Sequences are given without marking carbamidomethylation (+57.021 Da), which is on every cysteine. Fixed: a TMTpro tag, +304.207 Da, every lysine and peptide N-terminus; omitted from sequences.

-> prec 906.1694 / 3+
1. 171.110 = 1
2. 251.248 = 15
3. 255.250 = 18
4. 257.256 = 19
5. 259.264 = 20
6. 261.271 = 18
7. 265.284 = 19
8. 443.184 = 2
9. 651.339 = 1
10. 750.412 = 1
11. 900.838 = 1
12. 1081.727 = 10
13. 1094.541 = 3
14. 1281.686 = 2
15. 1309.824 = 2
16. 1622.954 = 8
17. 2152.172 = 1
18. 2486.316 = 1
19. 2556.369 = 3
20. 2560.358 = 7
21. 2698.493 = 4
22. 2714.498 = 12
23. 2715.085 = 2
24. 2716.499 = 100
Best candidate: CVSVQTDPTDEVPTKK
Estimated confidence: strong, 90%
Modifications: only the fixed ones
Elemental formula: C99[13C]21H201N23[15N]6O38S
Calculated monoisotopic mass: 2715.4935 Da
Explained intensity: 46%
Fragment annotation:
- 651.339: b3
- 750.412: b4
- 1081.727: y4
- 1094.541: b7
- 1309.824: y6
- 1622.954: y9
- 2716.499: p

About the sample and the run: Species sampled: Cricetulus griseus. The protease here was trypsin. Measurements were performed with timsTOF Pro as the instrument.